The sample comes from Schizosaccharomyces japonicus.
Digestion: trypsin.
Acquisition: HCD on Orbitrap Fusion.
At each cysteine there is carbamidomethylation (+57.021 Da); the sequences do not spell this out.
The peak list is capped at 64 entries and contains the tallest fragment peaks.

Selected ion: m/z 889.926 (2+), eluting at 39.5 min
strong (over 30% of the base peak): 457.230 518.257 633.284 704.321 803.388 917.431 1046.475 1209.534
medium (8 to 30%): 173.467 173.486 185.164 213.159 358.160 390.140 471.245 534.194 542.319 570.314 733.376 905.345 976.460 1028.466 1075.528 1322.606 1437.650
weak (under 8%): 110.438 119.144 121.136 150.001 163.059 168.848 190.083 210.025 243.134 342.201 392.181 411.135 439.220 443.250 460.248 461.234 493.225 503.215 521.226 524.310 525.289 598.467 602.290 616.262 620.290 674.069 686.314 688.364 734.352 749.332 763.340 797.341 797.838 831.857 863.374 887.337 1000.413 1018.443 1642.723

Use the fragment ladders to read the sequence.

The precursor has m/z 889.926 and charge 2+, which gives a neutral mass of 1777.837 Da.

y series, C-terminal end first, starting from the mass of water plus a proton (19.018):
y? 461.234: +442.216 = a stretch that the mass alone does not identify
y? 518.257: +57.023 = G
y? 633.284: +115.027 = tentatively D
y? 704.321: +71.037 = A
y? 803.388: +99.067 = V
y? 917.431: +114.043 = N
y? 1046.475: +129.044 = E
y? 1209.534: +163.059 = Y
y? 1322.606: +113.072 = L/I
y? 1437.650: +115.044 = D
Between the last y ion and the whole peptide (MH+): 341.19 = a stretch that the mass alone does not identify

b ions in order from the N-terminus, measured from a proton (1.007):
b2 213.159: +212.152 = a gap, perhaps L/I + V
b3 342.201: +129.042 = E
b4 457.230: +115.029 = D
b5 570.314: +113.084 = L/I
b6 733.376: +163.062 = Y
b8 976.460: +243.084 = a gap, perhaps D + Q, or E + N, or G + W
b9 1075.528: +99.068 = V

That gives [gap 212.152]EDLYENVA[gap 115.027]G[gap 442.216]; these steps do not settle the rest. L = Leu or Ile.

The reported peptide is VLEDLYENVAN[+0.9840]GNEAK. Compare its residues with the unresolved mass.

VL accounts for the 212.152 gap (calc. 212.152).
N[+0.9840] accounts for the 115.027 gap (calc. 115.027).
NEAK accounts for the 442.216 gap (calc. 442.218).
Peptide mass: 1777.837 Da (calculated).

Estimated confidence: 99%
Annotation:
* 185.164 = a2
* 213.159 = b2
* 243.134 = internal LE
* 342.201 = b3
* 358.160 = internal LED
* 392.181 = internal DLY
* 439.220 = b4-H2O
* 457.230 = b4
* 461.234 = y4
* 471.245 = internal LEDL
* 518.257 = y5
* 521.226 = internal EDLY
* 542.319 = a5
* 570.314 = b5
* 616.262 = y6-NH3
* 633.284 = y6
* 686.314 = y7-H2O
* 704.321 = y7
* 733.376 = b6
* 803.388 = y8
* 917.431 = y9
* 976.460 = b8
* 1028.466 = y10-H2O
* 1046.475 = y10
* 1075.528 = b9
* 1209.534 = y11
* 1322.606 = y12
* 1437.650 = y13